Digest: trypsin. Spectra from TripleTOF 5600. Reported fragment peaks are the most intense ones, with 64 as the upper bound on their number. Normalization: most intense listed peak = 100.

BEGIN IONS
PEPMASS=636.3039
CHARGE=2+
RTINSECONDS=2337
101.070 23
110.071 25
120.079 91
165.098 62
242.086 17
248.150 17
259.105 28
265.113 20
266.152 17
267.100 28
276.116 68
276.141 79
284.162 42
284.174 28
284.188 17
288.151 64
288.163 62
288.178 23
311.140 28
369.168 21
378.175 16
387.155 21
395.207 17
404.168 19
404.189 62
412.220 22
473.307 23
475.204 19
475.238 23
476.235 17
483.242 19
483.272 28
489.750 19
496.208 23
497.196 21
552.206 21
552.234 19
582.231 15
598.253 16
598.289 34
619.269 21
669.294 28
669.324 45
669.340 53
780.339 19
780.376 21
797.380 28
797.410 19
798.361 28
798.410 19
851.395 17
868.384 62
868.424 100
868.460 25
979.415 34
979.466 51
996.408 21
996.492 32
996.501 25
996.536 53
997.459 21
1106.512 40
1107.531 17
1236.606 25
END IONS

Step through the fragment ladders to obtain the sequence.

At charge 2+, a precursor m/z of 636.3039 gives a neutral mass of 1270.593 Da.

y series read C-terminus first; origin at water plus a proton (19.018):
y2 284.174: +265.156 = possibly H + K (order not shown)
y3 412.220: +128.046 = Q
y4 483.272: +71.052 = A
y5 598.289: +115.017 = D
y6 669.324: +71.035 = A
y7 797.380: +128.056 = Q
y8 868.424: +71.044 = A
y9 996.492: +128.068 = Q
Final y -> MH+: 275.11 = possibly F + Q, or M(+15.99) + Q (order not shown)

b ladder as read from the N-terminus, with a proton (1.007) as the base:
b2 276.141: +275.134 = possibly F + Q, or K + M(+15.99) (order not shown)
b3 404.189: +128.048 = Q
b4 475.238: +71.049 = A

What the steps support is [275.134]QAQADAQ[265.156]; they leave the rest open.

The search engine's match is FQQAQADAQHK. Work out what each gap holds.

The gap of 275.134 is FQ, calculated 275.127.
The gap of 265.156 is HK, calculated 265.154.
Whole peptide: calculated 1270.605 Da, measured 1270.593.

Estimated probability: 0.99
Interpreted peaks: 284.174 = y2+, 412.220 = y3+, 483.272 = y4+, 598.289 = y5+, 669.324 = y6+, 797.380 = y7+, 868.424 = y8+, 996.492 = y9+, 276.141 = b2+, 404.189 = b3+, 475.238 = b4+, 395.207 = y3-NH3+, 780.376 = y7-NH3+, 851.395 = y8-NH3+, 979.466 = y9-NH3+, 489.750 = y9-H2O++, 1106.512 = y10-H2O+, 259.105 = b2-NH3+, 387.155 = b3-NH3+, 1107.531 = b10-H2O+, 101.070 = Q immonium, 110.071 = H immonium, 120.079 = F immonium